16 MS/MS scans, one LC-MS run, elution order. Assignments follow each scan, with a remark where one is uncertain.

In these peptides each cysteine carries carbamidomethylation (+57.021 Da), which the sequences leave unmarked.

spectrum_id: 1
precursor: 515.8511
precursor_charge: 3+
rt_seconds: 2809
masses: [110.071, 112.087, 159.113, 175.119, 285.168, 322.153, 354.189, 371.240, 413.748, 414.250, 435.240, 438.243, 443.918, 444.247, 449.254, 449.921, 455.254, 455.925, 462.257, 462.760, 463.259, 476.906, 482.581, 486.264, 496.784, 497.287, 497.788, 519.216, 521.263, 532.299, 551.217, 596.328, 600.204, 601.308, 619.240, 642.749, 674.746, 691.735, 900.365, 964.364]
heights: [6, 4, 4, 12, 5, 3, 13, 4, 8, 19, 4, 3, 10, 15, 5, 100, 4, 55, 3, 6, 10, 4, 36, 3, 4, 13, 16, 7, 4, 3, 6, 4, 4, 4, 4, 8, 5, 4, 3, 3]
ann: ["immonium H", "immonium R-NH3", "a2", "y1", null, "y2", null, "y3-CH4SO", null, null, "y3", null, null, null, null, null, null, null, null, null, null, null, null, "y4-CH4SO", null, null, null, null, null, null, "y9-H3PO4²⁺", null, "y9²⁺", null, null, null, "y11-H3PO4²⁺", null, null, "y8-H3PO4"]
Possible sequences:
#1 VSCHDS[+79.9663]DDDIM[+15.9949]R (strong, 90%)

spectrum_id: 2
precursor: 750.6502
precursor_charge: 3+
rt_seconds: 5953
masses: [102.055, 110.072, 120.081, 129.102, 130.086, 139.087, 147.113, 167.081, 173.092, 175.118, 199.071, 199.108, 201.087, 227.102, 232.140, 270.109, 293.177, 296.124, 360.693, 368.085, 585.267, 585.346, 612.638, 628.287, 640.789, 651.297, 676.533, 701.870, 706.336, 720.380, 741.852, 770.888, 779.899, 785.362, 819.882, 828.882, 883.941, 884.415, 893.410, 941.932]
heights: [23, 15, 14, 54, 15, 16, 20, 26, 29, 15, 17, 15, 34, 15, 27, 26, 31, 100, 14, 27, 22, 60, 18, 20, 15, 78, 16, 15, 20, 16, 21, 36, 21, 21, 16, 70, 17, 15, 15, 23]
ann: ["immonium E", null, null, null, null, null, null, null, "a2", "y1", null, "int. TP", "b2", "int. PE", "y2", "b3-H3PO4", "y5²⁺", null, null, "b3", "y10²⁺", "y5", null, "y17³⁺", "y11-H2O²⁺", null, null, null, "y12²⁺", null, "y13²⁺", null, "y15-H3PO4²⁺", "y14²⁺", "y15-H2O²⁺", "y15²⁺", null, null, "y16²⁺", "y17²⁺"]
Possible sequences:
#1 AES[+79.9663]PESSAIES[+79.9663]TQSTPQKGR (very weak, 35%)
#2 AES[+79.9663]PESSAIESTQS[+79.9663]TPQKGR (very weak, 25%)
#3 AES[+79.9663]PESSAIESTQST[+79.9663]PQKGR (very weak, 20%)
#4 AES[+79.9663]PESSAIEST[+79.9663]QSTPQKGR (very weak, 15%)
The fragments leave the site open.

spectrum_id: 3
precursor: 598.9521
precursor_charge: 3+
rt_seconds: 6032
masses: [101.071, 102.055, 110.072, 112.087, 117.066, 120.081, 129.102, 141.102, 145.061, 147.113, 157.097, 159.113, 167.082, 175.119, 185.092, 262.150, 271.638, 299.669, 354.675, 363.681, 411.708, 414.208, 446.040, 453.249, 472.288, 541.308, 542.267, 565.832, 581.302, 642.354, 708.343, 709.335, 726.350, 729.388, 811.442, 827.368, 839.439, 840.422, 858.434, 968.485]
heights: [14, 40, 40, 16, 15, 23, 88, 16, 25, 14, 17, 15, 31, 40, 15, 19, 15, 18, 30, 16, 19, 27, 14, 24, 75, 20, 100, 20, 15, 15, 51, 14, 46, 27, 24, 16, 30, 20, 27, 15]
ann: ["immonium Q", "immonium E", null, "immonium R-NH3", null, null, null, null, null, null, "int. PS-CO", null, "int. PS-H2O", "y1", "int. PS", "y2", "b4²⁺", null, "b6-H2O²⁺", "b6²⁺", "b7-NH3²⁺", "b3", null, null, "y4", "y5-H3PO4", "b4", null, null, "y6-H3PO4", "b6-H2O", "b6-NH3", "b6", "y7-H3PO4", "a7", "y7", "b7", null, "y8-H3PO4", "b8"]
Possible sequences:
#1 RQEQPSIESTS[+79.9663]PISR (very strong, 98%)

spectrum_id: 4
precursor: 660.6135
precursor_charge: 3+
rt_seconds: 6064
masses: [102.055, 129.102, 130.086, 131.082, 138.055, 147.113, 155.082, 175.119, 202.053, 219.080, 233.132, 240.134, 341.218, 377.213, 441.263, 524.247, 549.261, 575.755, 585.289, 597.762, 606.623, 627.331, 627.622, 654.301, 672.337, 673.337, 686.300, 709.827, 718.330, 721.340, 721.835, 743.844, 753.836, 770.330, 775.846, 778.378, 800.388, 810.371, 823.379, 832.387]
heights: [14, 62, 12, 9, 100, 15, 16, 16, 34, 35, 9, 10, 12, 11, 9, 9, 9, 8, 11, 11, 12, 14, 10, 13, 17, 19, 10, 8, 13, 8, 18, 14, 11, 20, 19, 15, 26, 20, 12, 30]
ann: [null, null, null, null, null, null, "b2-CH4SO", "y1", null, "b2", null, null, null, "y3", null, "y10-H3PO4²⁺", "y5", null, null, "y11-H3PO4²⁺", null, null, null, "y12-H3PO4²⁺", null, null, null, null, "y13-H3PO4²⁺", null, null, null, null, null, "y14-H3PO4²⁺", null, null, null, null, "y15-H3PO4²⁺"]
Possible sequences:
#1 AM[+15.9949]LDQLM[+15.9949]GTS[+79.9663]RDGDTTR (moderate, 65%)
#2 AM[+15.9949]LDQLM[+15.9949]GT[+79.9663]SRDGDTTR (very weak, 35%)
The fragments leave the site open.

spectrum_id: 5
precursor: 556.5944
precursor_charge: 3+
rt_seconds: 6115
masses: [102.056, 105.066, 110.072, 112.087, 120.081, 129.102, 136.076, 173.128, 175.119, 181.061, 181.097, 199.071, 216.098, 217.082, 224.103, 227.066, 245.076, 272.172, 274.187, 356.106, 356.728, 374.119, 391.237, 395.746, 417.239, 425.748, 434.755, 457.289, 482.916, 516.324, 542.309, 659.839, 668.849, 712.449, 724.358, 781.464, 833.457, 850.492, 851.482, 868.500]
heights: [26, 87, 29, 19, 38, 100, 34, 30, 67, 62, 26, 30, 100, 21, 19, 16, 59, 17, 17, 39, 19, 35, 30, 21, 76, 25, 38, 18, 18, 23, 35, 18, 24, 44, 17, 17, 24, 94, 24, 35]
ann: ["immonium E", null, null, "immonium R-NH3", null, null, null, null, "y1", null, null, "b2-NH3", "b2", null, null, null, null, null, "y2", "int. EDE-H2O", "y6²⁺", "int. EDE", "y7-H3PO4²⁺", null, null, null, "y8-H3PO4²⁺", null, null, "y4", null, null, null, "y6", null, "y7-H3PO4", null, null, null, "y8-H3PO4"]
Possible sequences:
#1 SQEDEISS[+79.9663]PVNKVR (very strong, 98%)

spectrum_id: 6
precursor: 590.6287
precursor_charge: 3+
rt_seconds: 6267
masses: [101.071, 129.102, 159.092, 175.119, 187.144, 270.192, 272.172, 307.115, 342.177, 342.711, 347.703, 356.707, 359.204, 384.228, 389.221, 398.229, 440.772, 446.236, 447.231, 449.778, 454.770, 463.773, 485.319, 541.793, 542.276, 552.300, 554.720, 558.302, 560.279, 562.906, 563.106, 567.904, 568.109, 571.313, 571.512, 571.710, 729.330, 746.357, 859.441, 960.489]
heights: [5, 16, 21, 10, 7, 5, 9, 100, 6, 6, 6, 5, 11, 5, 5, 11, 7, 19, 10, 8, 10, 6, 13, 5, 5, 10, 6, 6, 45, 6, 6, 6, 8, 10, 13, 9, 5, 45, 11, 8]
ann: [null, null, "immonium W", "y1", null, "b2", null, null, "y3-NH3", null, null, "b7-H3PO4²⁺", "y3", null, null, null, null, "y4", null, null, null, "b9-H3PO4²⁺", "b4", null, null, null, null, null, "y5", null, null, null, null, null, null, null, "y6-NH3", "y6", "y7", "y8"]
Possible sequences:
#1 RLSKS[+79.9663]SATLWNSPSR (weak, 60%)
#2 RLSKSS[+79.9663]ATLWNSPSR (very weak, 35%)
The fragments leave the site open.

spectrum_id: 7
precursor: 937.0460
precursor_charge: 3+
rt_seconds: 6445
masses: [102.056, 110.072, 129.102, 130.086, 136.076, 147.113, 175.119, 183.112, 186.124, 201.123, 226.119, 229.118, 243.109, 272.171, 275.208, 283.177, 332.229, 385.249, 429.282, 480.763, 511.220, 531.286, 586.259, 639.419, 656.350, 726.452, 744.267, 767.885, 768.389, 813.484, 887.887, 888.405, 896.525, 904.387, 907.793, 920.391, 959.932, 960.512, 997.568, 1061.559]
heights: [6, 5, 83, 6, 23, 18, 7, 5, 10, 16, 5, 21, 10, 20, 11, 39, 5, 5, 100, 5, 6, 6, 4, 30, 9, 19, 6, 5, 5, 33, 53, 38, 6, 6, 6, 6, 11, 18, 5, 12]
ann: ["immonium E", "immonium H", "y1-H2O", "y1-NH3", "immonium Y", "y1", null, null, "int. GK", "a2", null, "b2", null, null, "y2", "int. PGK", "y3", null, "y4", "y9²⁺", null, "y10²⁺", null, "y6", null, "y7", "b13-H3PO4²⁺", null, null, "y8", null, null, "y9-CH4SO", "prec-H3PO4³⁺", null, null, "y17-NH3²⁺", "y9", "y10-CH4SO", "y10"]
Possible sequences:
#1 LDSS[+79.9663]EM[+15.9949]DHSENEDYTM[+15.9949]SSPLPGKK (very weak, 30%)
#2 LDS[+79.9663]SEM[+15.9949]DHSENEDYTM[+15.9949]SSPLPGKK (very weak, 30%)
#3 LDSSEM[+15.9949]DHS[+79.9663]ENEDYTM[+15.9949]SSPLPGKK (very weak, 25%)
The fragments leave the site open.

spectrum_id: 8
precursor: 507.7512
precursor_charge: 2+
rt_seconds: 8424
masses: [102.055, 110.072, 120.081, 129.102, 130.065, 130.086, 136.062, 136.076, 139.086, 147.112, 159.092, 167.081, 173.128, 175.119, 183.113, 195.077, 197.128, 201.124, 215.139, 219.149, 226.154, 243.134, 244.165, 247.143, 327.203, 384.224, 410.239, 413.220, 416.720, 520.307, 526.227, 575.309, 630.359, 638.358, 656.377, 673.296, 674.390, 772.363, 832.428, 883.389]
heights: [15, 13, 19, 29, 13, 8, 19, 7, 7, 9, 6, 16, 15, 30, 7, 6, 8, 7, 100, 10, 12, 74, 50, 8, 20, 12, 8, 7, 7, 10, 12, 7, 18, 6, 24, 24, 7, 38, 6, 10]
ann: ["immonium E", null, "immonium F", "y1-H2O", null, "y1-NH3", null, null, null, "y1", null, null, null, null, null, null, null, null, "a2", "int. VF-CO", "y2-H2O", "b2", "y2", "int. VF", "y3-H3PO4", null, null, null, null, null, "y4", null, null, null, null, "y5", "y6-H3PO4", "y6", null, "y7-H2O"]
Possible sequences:
#1 LEVFTT[+79.9663]PK (strong, 95%)

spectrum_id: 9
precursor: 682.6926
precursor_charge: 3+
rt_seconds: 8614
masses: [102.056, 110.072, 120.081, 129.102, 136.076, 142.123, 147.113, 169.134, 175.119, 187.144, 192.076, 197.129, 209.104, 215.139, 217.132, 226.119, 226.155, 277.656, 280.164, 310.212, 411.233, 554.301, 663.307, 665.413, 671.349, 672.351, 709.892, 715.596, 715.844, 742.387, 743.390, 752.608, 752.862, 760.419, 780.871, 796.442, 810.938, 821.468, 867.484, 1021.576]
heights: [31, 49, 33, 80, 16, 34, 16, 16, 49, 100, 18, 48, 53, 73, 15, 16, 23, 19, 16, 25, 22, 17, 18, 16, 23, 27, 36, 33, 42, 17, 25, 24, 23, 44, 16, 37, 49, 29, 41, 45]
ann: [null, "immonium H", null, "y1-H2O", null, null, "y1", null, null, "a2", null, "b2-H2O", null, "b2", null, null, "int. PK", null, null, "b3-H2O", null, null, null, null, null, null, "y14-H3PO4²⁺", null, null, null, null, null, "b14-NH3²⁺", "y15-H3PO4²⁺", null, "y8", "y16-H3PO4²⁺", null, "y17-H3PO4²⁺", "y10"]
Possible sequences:
#1 LTLTTS[+79.9663]QSLPKPSSHGLAK (weak, 45%)
#2 LTLTTSQS[+79.9663]LPKPSSHGLAK (weak, 40%)
The fragments leave the site open.

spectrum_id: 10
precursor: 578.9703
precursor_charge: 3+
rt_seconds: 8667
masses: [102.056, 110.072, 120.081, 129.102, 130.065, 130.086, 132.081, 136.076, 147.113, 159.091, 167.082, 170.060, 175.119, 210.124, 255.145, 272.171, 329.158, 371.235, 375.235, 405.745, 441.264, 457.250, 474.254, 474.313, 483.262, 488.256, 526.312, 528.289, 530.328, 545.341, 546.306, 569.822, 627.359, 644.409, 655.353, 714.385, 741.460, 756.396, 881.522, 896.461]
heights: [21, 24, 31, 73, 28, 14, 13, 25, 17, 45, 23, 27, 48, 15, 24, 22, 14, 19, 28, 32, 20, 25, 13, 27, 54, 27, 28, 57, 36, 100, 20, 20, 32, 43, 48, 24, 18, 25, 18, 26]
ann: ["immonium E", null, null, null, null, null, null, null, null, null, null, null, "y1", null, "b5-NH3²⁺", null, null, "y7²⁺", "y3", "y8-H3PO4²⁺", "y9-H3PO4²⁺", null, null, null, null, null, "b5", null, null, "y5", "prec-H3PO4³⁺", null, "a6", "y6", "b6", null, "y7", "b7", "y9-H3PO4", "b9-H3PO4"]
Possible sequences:
#1 RQGLAETAS[+79.9663]PVAVSLR (very strong, 99%)

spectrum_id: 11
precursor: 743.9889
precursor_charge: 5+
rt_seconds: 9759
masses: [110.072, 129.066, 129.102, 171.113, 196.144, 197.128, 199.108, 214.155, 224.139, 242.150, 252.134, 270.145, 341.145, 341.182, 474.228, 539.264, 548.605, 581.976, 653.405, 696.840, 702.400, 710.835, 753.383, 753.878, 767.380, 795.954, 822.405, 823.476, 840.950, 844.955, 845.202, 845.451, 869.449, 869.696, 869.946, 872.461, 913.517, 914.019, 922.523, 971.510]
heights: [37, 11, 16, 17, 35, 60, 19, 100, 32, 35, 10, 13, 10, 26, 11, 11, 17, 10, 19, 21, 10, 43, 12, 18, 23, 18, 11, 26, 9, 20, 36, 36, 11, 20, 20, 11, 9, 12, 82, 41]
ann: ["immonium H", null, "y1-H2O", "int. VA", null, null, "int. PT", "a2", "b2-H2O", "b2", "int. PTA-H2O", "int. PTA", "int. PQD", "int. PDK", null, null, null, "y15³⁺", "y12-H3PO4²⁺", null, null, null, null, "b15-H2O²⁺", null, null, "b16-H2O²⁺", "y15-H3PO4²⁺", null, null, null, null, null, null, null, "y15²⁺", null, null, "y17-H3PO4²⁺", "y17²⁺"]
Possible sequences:
#1 QLPTAAPDKTEVTGDHIPTPQDLPQRKPSLVAS[+79.9663]K (weak, 50%)
#2 QLPTAAPDKTEVTGDHIPTPQDLPQRKPS[+79.9663]LVASK (very weak, 10%)
The fragments leave the site open.

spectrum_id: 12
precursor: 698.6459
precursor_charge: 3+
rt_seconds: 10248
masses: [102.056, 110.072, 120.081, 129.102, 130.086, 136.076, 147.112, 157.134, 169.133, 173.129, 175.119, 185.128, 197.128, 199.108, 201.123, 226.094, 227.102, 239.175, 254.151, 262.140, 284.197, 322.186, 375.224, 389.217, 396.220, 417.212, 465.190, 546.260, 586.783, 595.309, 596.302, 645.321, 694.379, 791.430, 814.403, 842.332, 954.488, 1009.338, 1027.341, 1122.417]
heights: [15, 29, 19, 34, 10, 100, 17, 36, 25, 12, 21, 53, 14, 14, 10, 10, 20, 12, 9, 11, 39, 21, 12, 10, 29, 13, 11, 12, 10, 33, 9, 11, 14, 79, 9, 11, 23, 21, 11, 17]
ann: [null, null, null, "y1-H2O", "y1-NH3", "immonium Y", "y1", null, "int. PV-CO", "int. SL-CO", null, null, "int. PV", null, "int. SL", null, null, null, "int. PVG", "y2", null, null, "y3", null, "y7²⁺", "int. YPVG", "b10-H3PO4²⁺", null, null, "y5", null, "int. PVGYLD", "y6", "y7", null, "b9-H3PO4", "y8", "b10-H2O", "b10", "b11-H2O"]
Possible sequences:
#1 SDRGS[+79.9663]GQGDSLYPVGYLDK (weak, 60%)
#2 S[+79.9663]DRGSGQGDSLYPVGYLDK (very weak, 35%)
The fragments leave the site open.

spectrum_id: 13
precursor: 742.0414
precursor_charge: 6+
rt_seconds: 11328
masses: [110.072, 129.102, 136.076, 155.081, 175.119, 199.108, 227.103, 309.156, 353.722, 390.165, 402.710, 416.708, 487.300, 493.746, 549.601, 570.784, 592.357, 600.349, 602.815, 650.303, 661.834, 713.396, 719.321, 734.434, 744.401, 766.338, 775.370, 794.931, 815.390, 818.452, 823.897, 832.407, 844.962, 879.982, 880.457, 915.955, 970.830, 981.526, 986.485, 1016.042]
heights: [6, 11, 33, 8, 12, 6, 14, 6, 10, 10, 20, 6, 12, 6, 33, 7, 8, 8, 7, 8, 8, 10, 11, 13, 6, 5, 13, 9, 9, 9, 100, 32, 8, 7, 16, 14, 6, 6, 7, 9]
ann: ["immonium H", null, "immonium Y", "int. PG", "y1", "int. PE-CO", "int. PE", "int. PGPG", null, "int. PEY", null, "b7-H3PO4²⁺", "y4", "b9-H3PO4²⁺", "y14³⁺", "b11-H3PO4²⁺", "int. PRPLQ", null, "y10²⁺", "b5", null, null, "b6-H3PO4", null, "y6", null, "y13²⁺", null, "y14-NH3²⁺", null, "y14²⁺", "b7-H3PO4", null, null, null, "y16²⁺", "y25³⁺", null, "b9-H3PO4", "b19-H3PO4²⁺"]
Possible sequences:
#1 RLS[+79.9663]NVS[+79.9663]LPGPGLSVPRPLQPEYVALPSEESHVHQEPSKR (strong, 90%)

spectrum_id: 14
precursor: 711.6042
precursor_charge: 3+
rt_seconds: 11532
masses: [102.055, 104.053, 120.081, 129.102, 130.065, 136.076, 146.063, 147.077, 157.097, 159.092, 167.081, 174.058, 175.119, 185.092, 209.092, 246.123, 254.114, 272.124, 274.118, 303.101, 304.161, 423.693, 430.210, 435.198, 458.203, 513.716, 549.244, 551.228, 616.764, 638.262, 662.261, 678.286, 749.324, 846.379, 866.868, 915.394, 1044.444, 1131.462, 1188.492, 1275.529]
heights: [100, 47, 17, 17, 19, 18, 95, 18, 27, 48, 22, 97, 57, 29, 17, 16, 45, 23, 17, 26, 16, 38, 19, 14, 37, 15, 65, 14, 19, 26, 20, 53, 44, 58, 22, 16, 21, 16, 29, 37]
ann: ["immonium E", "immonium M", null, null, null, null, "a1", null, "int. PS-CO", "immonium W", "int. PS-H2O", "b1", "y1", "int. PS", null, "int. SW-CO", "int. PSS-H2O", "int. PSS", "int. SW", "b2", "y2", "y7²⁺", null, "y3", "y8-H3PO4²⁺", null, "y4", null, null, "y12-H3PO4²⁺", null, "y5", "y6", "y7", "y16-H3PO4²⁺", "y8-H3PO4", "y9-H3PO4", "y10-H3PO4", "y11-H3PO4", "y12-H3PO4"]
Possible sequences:
#1 [+42.0106]-MEPSSWSGSES[+79.9663]PAENMER (very strong, 98%)

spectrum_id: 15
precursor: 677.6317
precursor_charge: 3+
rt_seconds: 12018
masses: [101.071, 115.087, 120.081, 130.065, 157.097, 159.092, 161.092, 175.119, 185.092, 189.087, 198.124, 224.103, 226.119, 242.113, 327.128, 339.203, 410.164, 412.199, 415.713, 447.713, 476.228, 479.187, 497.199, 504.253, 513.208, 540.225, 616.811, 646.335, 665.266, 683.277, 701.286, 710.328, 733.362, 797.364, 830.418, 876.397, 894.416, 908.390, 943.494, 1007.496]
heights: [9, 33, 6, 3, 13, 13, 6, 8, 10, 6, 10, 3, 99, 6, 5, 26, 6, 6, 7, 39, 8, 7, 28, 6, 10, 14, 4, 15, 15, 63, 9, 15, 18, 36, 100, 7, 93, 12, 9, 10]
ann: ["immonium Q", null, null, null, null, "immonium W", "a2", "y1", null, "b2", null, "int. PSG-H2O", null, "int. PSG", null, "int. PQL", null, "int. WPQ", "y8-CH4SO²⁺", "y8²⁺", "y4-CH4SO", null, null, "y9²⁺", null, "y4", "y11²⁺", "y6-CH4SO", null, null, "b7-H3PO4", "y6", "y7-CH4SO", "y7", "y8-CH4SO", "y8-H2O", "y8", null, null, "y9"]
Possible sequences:
#1 STS[+79.9663]EGAWPQLPSGLSM[+15.9949]MR (weak, 45%)
#2 STS[+79.9663]EGAWPQLPSGLSMM[+15.9949]R (very weak, 35%)
#3 S[+79.9663]TSEGAWPQLPSGLSM[+15.9949]MR (very weak, 5%)
The fragments leave the site open.

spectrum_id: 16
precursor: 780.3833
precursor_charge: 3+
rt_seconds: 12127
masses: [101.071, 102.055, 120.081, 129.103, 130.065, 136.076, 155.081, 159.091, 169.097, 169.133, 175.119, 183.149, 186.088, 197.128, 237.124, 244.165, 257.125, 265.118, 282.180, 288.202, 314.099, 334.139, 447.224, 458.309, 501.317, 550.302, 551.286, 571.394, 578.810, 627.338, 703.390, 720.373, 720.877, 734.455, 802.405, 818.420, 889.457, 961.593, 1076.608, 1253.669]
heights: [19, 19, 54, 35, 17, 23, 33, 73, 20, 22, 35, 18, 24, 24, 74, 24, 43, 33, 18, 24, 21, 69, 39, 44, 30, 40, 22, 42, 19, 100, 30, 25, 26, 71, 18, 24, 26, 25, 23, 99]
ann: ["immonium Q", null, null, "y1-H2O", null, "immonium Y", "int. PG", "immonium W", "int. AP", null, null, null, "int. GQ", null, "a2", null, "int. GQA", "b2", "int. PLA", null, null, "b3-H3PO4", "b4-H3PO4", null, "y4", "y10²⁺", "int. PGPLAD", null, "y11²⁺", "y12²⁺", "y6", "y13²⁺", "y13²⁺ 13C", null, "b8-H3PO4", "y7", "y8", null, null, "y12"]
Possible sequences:
#1 TYS[+79.9663]LVGQAWPGPLADMAPTRK (strong, 95%)

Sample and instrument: Sample species: Homo sapiens. Phosphoproteomics of human multiple myeloma cell lines to study RAS-related signaling. Here two lines, MM.1S and AMO-1, are profiled in three biological replicates each, label-free. Experimental condition: health: multiple myeloma; strain: MM.1S; extract: phosphopeptide enrichment (Fe3+-IMAC). The protease here was trypsin. The instrument in this experiment was Q Exactive Plus; ions were fragmented by HCD.